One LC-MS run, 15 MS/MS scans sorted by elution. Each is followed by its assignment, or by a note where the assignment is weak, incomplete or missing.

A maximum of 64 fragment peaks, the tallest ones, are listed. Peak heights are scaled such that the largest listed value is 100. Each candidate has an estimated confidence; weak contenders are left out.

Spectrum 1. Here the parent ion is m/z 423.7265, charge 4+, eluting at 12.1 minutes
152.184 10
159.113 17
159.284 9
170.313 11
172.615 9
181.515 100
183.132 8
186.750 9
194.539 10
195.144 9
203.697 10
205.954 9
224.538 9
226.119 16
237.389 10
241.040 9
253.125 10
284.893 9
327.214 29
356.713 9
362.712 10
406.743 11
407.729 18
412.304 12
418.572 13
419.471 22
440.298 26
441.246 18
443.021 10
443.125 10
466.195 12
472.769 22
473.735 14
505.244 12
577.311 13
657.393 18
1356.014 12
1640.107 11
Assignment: RGIINKFDDKPGGM(+15.99)K
Probability: 0.90
Calculated monoisotopic mass: 1690.8825 Da | Explained intensity: 31% | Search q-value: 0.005
Peak identities: b3 at 327.214 | b4 at 440.298 | precursor-NH3⁴⁺ at 419.471 | b8²⁺ at 472.769 | y5-CH4SO at 441.246 | precursor-CH4SO⁴⁺ at 407.729 | a4 at 412.304 | y5 at 505.244 | b7-NH3²⁺ at 406.743 | y5²⁺ at 253.125

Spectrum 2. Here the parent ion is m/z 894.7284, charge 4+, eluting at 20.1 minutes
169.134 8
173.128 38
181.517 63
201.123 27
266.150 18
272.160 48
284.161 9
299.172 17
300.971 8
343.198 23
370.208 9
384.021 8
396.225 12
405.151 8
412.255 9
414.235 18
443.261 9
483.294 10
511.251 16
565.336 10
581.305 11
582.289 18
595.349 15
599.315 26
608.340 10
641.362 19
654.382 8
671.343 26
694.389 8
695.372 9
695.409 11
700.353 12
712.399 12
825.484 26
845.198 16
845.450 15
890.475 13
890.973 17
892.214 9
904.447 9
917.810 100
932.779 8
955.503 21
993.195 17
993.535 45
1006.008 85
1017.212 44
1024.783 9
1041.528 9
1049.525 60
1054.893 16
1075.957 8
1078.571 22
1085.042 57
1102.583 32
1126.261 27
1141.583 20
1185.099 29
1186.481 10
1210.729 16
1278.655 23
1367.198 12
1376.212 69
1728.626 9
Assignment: SLAAANALLPVSVSLASPSDEEGADGKGAKKPTPAAGK
Probability: 0.90
Calculated monoisotopic mass: 3574.8843 Da | Explained intensity: 69% | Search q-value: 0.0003
Peak identities: y29³⁺ at 917.810 | y21²⁺ at 1006.008 | y29²⁺ at 1376.212 | y22²⁺ at 1049.525 | y23²⁺ at 1085.042 | b3 at 272.160 | y31³⁺ isotope at 993.535 | a2 at 173.128 | y25²⁺ at 1185.099 | b2 at 201.123 | b7 at 599.315 | b9 at 825.484 | b4 at 343.198 | y34³⁺ at 1078.571 | y30³⁺ at 955.503 | y24²⁺ at 1141.583 | y7 at 641.362 | PVS-H2O internal at 266.150 | b5 at 414.235 | b7-NH3 at 582.289 | NAL internal at 299.172 | y31³⁺ at 993.195 | y13 at 1210.729 | y33³⁺ at 1054.893 | b6-NH3 at 511.251 | precursor-NH3⁴⁺ at 890.475 | b8 at 712.399 | y29-H2O²⁺ at 1367.198 | b5-H2O at 396.225 | b7-H2O at 581.305 | PVS internal at 284.161 | b8-NH3 at 695.372 | y5 at 443.261 | ANAL internal at 370.208 | NALL internal at 412.255 | b8-H2O at 694.389 | y14-H2O²⁺ at 654.382

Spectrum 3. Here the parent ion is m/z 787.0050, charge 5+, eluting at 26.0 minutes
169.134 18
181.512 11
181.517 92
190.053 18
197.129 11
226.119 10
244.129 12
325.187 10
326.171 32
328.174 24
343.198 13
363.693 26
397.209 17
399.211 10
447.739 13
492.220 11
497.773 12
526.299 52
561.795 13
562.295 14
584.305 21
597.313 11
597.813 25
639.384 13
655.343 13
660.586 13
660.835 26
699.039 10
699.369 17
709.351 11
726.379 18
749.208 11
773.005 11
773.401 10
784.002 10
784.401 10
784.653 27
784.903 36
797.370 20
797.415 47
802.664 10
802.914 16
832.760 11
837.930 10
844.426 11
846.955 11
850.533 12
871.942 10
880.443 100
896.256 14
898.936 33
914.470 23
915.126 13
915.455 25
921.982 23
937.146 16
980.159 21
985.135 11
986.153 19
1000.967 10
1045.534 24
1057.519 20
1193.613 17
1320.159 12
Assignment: PTTANVAAAPVEAVPQEHPAHPPPFVVDEHWLPPNAK
Probability: 0.90
Calculated monoisotopic mass: 3929.9853 Da | Explained intensity: 38% | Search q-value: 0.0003
Peak identities: y23³⁺ at 880.443 | y5 at 526.299 | b9 at 797.415 | PVE internal at 326.171 | y28³⁺ at 1045.534 | y16²⁺ at 921.982 | b6 at 584.305 | y26³⁺ at 980.159 | b8 at 726.379 | APVE internal at 397.209 | b13 at 1193.613 | y25³⁺ at 937.146 | b7 at 655.343 | y6 at 639.384 | y23²⁺ at 1320.159 | PAHPPP internal at 597.313 | b8-NH3 at 709.351 | PQEH internal at 492.220 | VPQ internal at 325.187

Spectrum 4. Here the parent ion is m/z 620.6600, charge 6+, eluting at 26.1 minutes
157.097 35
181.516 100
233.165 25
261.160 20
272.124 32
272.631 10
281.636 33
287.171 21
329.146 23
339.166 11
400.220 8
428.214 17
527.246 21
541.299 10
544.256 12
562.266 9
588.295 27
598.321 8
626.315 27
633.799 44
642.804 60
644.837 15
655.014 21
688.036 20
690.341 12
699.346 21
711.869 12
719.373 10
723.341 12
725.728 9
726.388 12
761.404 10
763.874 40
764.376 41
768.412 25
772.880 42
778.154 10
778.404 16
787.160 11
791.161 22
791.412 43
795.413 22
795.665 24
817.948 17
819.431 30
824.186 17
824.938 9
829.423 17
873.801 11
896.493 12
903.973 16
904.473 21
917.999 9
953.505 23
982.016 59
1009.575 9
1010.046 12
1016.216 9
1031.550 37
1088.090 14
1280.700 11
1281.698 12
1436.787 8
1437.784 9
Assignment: GVGDVLAGRVEQGVVKPGDEVIFLPTHTTANPC(+57.02)TGK
Probability: 0.90
Calculated monoisotopic mass: 3717.9148 Da | Explained intensity: 52% | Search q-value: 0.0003
Peak identities: y12²⁺ at 642.804 | b20²⁺ at 982.016 | y12-H2O²⁺ at 633.799 | y14²⁺ at 772.880 | y14-H2O²⁺ isotope at 764.376 | y14-H2O²⁺ at 763.874 | b21²⁺ at 1031.550 | b2 at 157.097 | y5²⁺ at 281.636 | VGD internal at 272.124 | IF-CO internal at 233.165 | b4 at 329.146 | y13²⁺ at 699.346 | b20³⁺ at 655.014 | y3-H2O at 287.171 | b21³⁺ at 688.036 | IF internal at 261.160 | y15²⁺ at 829.423 | b5 at 428.214 | b22²⁺ at 1088.090 | y13-H2O²⁺ at 690.341 | y5-H2O at 544.256 | y5-H2O²⁺ at 272.631 | b6 at 541.299 | y5 at 562.266 | b22³⁺ at 725.728 | b15 isotope at 1437.784 | a5 at 400.220 | b15 at 1436.787

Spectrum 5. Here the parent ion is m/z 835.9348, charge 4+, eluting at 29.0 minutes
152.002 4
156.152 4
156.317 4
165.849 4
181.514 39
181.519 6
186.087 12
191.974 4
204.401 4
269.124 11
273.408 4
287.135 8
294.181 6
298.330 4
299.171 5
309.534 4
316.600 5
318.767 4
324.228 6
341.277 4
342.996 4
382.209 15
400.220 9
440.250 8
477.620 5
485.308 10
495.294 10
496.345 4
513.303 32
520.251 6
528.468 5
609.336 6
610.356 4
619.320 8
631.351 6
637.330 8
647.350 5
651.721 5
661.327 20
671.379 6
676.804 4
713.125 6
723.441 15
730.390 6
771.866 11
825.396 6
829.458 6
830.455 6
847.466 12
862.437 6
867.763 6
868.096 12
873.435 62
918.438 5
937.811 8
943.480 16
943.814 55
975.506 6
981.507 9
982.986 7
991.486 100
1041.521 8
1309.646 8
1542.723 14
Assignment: GQTLLPLPPQNTVPTLQPEQSMHSLKDQDK
Probability: 0.90
Calculated monoisotopic mass: 3339.7133 Da | Explained intensity: 54% | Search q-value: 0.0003
Peak identities: y17²⁺ at 991.486 | y23³⁺ at 873.435 | b5 at 513.303 | y17³⁺ at 661.327 | y25³⁺ at 943.480 | b7 at 723.441 | b4-H2O at 382.209 | y13 at 1542.723 | b2 at 186.087 | b3-H2O at 269.124 | y13²⁺ at 771.866 | b5-H2O at 495.294 | a5 at 485.308 | b4 at 400.220 | b3 at 287.135 | PPQNTV internal at 637.330 | PTLQ internal at 440.250 | y23²⁺ at 1309.646 | LLP internal at 324.228 | PLPPQN internal at 647.350 | b6 at 610.356

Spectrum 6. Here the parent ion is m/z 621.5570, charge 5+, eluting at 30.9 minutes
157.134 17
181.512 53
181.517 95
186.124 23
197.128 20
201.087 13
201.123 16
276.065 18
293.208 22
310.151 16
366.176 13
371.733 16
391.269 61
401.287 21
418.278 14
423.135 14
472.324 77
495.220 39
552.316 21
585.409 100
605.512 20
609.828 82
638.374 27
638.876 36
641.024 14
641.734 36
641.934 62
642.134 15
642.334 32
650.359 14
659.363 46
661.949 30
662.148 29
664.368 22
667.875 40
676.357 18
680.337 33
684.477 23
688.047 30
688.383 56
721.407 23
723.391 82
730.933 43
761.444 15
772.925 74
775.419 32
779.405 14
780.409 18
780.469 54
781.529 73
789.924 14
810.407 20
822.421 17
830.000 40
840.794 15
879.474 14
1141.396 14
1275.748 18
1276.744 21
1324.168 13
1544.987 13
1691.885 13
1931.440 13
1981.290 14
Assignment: ATHADGKPLVLDVQVVGKPGPNEPVIAILR
Probability: 0.90
Calculated monoisotopic mass: 3102.7554 Da | Explained intensity: 52% | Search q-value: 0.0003
Peak identities: y5 at 585.409 | b14²⁺ at 723.391 | b12²⁺ at 609.828 | y4 at 472.324 | b15²⁺ at 772.925 | y7 at 781.529 | y7²⁺ at 391.269 | y15²⁺ at 780.469 | b13²⁺ at 659.363 | y14²⁺ at 730.933 | y16²⁺ at 830.000 | PGPNE internal at 495.220 | y12²⁺ isotope at 638.876 | y12²⁺ at 638.374 | y6 at 684.477 | GK internal at 186.124 | y5²⁺ at 293.208 | y3 at 401.287 | b11²⁺ at 552.316 | y12 isotope at 1276.744 | PV internal at 197.128 | y12 at 1275.748 | b3 at 310.151 | b13-H2O²⁺ at 650.359 | PGPN internal at 366.176

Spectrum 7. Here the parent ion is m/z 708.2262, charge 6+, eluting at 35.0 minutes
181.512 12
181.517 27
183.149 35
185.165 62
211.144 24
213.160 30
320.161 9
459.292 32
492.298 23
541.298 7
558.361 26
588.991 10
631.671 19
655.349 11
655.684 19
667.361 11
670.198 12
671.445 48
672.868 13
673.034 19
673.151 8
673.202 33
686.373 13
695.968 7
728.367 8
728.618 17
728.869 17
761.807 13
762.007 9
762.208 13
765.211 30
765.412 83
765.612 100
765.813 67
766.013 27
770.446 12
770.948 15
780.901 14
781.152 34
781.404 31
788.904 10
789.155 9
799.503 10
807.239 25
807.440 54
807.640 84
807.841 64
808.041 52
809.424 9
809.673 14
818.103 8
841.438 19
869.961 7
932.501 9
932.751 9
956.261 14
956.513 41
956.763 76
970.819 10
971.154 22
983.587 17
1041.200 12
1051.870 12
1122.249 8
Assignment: LVPLPPEHTLTVKRPDIHAAEAFGDLREDNLQLVIQAK
Probability: 0.60
Peak identities: a2 at 185.165 | y6 at 671.445 | y17-H2O²⁺ at 956.513 | y36⁶⁺ 2nd isotope at 673.202 | y4 at 459.292 | b2 at 213.160 | y5 at 558.361 | y36⁶⁺ isotope at 673.034 | y13²⁺ isotope at 770.948 | y36⁶⁺ at 672.868 | y13²⁺ at 770.446 | y7 at 799.503

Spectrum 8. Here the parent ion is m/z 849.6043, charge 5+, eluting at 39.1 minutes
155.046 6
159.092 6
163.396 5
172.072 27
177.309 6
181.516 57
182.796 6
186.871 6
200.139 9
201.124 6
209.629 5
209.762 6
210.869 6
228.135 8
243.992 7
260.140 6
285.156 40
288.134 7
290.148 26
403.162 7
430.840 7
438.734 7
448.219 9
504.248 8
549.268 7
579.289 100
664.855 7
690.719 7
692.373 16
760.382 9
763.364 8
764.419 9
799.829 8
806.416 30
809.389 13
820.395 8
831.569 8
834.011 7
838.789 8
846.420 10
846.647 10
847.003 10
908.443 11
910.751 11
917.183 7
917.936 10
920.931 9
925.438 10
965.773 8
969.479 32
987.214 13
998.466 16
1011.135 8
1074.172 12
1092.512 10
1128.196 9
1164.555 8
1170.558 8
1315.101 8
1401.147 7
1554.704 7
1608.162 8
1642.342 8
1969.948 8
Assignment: GNLYTWDTDTGTVAHMYEAGHKGPVQFAQVYNLPSYGR
Probability: 0.60
Peak identities: y5 at 579.289 | b3 at 285.156 | y8 at 969.479 | y7 at 806.416 | b2 at 172.072 | y5²⁺ at 290.148 | y6 at 692.373 | b30³⁺ at 1092.512 | NL-CO internal at 200.139 | b4 at 448.219 | y32³⁺ at 1170.558 | NL internal at 228.135 | b5 at 549.268 | TWD internal at 403.162 | TW internal at 288.134 | b2-NH3 at 155.046 | TW-CO internal at 260.140 | TV internal at 201.124 | immonium W at 159.092

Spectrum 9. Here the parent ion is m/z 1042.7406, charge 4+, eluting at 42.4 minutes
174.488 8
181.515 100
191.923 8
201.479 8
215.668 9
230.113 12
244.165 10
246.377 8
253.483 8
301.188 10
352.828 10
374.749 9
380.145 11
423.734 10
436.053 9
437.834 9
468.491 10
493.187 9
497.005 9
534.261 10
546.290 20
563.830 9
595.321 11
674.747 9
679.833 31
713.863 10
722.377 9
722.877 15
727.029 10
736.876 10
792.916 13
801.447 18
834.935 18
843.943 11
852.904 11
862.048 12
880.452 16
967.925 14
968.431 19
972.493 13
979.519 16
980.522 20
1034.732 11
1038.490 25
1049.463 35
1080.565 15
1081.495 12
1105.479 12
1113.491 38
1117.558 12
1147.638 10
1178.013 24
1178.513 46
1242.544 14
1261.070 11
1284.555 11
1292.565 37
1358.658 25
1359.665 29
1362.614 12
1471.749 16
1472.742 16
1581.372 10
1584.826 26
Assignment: VSSAIHGLDVTYDLLTQEQYDDYM(+15.99)AHDQAAAALGSTGPK
Probability: 0.90
Calculated monoisotopic mass: 4166.9379 Da | Explained intensity: 56% | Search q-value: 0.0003
Peak identities: y22²⁺ isotope at 1178.513 | y21²⁺ at 1113.491 | y24²⁺ at 1292.565 | y20²⁺ at 1049.463 | b13²⁺ at 679.833 | b13 isotope at 1359.665 | b15 at 1584.826 | b13 at 1358.658 | precursor-NH3⁴⁺ at 1038.490 | y22²⁺ at 1178.013 | y6 at 546.290 | y19²⁺ isotope at 968.431 | y9 at 801.447 | b10 at 979.519 | b14 isotope at 1472.742 | b9 at 880.452 | b14 at 1471.749 | b11 at 1080.565 | y19²⁺ at 967.925 | b15²⁺ at 792.916 | b20²⁺ at 1117.558 | TQ internal at 230.113 | y24³⁺ at 862.048 | y21-CH4SO²⁺ at 1081.495 | y17²⁺ at 852.904 | b6 at 595.321 | TYD internal at 380.145 | y2 at 244.165 | y3 at 301.188

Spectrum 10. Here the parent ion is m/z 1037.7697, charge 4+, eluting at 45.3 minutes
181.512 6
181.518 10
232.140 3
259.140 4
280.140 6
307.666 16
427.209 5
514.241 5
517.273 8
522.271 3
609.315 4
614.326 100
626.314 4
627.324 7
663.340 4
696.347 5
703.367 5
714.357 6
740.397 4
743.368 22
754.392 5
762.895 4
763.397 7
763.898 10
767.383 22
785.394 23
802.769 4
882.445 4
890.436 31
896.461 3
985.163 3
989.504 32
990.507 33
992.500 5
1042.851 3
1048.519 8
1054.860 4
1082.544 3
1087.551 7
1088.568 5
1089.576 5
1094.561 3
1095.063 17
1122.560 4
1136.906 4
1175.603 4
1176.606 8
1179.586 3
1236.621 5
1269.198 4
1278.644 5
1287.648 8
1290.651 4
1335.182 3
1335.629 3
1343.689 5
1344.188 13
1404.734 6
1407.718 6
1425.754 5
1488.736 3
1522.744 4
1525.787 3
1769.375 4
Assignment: AAHFSLSAPPPFTVTPTAGHLSPGETLQC(+57.02)SVVFEPPSTGR
Probability: 0.90
Calculated monoisotopic mass: 4147.0473 Da | Explained intensity: 65% | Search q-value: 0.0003
Peak identities: y6 at 614.326 | y9 isotope at 990.507 | y9 at 989.504 | y8 at 890.436 | b8 at 785.394 | y7 at 743.368 | b8-H2O at 767.383 | y6²⁺ at 307.666 | y5 at 517.273 | b6 at 627.324 | b3 at 280.140 | b7 at 714.357 | b4 at 427.209 | b14-H2O²⁺ at 703.367 | y10 isotope at 1089.576 | b7-H2O at 696.347 | y10 at 1088.568 | b5 at 514.241 | b6-H2O at 609.315 | y11 at 1175.603 | PGETLQ internal at 626.314 | b9 at 882.445 | b20³⁺ at 663.340 | y5²⁺ at 259.140 | b15²⁺ at 762.895 | y2 at 232.140 | b22²⁺ at 1094.561 | y12 at 1335.629

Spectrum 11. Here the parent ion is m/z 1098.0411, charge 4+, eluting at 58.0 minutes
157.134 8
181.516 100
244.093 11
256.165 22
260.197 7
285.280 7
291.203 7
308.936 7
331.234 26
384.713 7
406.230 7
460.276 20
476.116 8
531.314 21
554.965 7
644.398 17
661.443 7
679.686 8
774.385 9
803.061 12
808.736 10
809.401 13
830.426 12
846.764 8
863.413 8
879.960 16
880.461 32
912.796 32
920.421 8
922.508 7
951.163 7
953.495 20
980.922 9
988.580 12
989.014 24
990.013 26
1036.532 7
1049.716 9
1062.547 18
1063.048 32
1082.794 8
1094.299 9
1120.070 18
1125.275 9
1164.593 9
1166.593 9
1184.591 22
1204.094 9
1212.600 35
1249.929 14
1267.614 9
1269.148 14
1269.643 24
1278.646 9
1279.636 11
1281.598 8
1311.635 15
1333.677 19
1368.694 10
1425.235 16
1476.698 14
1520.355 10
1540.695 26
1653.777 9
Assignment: GVVLGEGKPENQNHSIVFAFNEGLQAIDM(+15.99)NQDNYLAEALK
Probability: 0.90
Calculated monoisotopic mass: 4388.1383 Da | Explained intensity: 51% | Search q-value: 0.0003
Peak identities: b23²⁺ at 1212.600 | b20²⁺ isotope at 1063.048 | b26³⁺ at 912.796 | b17²⁺ isotope at 880.461 | y13 at 1540.695 | y3 at 331.234 | b24²⁺ isotope at 1269.643 | b19²⁺ at 989.014 | b3 at 256.165 | y5 at 531.314 | y4 at 460.276 | b18²⁺ at 953.495 | b20²⁺ at 1062.547 | y6 at 644.398 | b17²⁺ at 879.960 | b27²⁺ at 1425.235 | b24²⁺ at 1269.148 | y13-CH4SO at 1476.698 | b16²⁺ at 830.426 | EN internal at 244.093 | b26²⁺ at 1368.694 | b23³⁺ at 808.736 | y10 at 1164.593 | b23-NH3²⁺ at 1204.094 | y14 at 1653.777 | y9 at 1036.532 | y2 at 260.197

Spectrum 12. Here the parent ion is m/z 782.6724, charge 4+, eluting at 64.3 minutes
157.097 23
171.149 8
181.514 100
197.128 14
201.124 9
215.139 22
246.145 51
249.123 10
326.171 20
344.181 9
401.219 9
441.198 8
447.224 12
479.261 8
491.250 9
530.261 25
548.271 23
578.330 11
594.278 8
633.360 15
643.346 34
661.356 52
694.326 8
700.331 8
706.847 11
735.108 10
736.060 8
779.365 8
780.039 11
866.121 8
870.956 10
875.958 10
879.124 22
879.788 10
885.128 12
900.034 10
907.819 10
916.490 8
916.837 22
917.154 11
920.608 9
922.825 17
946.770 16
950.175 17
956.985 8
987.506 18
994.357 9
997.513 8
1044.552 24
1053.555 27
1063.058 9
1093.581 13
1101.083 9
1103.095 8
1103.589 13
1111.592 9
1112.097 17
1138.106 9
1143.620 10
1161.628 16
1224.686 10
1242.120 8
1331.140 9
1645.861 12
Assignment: LTEFGIPVDELGFRPLVTNTSTGPAGLVVGA
Probability: 0.60
Peak identities: b6 at 661.356 | y3 at 246.145 | b6-H2O at 643.346 | b5-H2O at 530.261 | b5 at 548.271 | b2 at 215.139 | b3-H2O at 326.171 | a6 at 633.360 | b2-H2O at 197.128 | EFGI internal at 447.224 | b3 at 344.181 | b4 at 491.250 | PVDE internal at 441.198

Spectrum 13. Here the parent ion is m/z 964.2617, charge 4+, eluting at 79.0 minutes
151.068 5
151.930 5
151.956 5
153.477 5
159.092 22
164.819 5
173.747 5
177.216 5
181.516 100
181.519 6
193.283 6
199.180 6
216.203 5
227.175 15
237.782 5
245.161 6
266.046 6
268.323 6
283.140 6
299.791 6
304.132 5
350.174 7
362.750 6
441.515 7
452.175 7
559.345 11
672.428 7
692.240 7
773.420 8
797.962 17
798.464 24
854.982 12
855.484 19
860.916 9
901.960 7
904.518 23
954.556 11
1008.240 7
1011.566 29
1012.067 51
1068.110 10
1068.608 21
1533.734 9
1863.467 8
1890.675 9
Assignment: LLIDGQFVDSTTENWLDVVNPANQDVLGKLPLTTK
Probability: 0.90
Calculated monoisotopic mass: 3853.0149 Da | Explained intensity: 50% | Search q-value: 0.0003
Peak identities: y19²⁺ isotope at 1012.067 | y19²⁺ at 1011.566 | y15²⁺ isotope at 798.464 | y17²⁺ at 904.518 | immonium W at 159.092 | y20²⁺ isotope at 1068.608 | y16²⁺ isotope at 855.484 | y15²⁺ at 797.962 | b2 at 227.175 | y16²⁺ at 854.982 | y5 at 559.345 | y20²⁺ at 1068.110 | b14 at 1533.734 | y6 at 672.428 | NPA internal at 283.140 | a2 at 199.180

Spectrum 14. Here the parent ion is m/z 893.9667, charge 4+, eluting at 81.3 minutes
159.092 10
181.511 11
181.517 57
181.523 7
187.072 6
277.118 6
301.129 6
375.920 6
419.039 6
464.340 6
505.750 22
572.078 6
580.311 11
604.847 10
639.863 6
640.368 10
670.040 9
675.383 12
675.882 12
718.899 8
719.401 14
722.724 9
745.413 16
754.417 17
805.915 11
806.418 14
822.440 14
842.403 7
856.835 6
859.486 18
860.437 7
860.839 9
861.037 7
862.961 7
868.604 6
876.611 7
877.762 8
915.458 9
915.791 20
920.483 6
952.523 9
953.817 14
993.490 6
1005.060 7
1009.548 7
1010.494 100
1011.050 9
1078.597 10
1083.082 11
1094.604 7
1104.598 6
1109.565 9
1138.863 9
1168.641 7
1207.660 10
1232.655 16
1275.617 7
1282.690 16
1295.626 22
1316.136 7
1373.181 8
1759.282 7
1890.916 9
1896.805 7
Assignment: LKYPHVLDGAIAASAPIWNFLGEVPAFDAGSFAK
Probability: 0.90
Calculated monoisotopic mass: 3571.8504 Da | Explained intensity: 44% | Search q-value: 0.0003
Peak identities: y10 at 1010.494 | y10²⁺ at 505.750 | y13 at 1295.626 | b17²⁺ at 859.486 | b15²⁺ at 754.417 | b23²⁺ at 1232.655 | b15-H2O²⁺ at 745.413 | b13²⁺ isotope at 675.882 | b13²⁺ at 675.383 | y6 at 580.311 | b20²⁺ at 1083.082 | immonium W at 159.092 | b18²⁺ at 952.523 | y11 at 1109.565 | b14²⁺ at 718.899 | b10 at 1094.604 | y8 at 842.403 | b19²⁺ at 1009.548 | GE internal at 187.072 | WN internal at 301.129 | b12²⁺ at 639.863

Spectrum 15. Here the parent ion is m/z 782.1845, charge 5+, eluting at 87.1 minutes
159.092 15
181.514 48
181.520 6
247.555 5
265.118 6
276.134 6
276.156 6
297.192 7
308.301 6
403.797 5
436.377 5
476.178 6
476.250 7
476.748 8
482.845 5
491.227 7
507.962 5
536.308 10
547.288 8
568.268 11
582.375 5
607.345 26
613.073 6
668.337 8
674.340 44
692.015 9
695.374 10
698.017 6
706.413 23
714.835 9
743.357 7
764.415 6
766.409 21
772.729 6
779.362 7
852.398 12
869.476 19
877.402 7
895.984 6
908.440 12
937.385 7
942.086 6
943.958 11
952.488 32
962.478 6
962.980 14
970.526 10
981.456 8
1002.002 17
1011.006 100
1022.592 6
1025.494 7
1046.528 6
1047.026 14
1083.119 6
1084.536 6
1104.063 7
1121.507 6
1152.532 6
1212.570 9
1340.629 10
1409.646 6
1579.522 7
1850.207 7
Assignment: GPGLAADIAWMEQSFQLAPPDMKPDGAAATYVAFLEK
Probability: 0.90
Calculated monoisotopic mass: 3905.9008 Da | Explained intensity: 57% | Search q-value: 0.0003
Peak identities: y19²⁺ at 1011.006 | y19³⁺ at 674.340 | b10 at 952.488 | y5 at 607.345 | y6 at 706.413 | b9 at 766.409 | y7 at 869.476 | y19-H2O²⁺ at 1002.002 | immonium W at 159.092 | y20²⁺ isotope at 1047.026 | b13 at 1340.629 | y8 at 970.526 | b8 at 695.374 | y4 at 536.308 | b12 at 1212.570 | QSFQ internal at 491.227 | SFQL internal at 476.250 | FQ internal at 276.134 | y18²⁺ at 962.478 | TY internal at 265.118 | b14-H2O at 1409.646 | y2 at 276.156 | MEQS internal at 476.178 | y20²⁺ at 1046.528 | y20³⁺ at 698.017

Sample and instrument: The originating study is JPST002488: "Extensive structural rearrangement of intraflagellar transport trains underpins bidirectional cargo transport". Species sampled: Chlamydomonas reinhardtii. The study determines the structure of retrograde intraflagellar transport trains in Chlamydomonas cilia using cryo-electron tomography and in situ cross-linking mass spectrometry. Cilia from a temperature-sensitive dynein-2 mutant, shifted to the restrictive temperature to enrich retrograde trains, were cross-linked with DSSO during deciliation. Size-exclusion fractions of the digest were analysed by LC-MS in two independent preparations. Deciliated cilia cross-linked in situ with 1 mM DSSO, acetone precipitated, reduced, alkylated, digested with trypsin/LysC, C18 desalted, fractionated by Superdex 30 size exclusion chromatography; Orbitrap Eclipse LC-MS with FAIMS at several compensation voltages. The sample: strain: CC-4422 (dhc1b-3, mt+); genotype: dhc1b-3 temperature-sensitive dynein-2 heavy chain mutant; material: cilia; treatment: 34 °C for 10 hours, in situ DSSO cross-linking; medium: Tris-acetate-phosphate (TAP); extract: DSSO cross-linked peptides, size exclusion chromatography fraction; fraction: SEC B2. Enzyme: trypsin. The experiment used Orbitrap Eclipse as its mass spectrometer.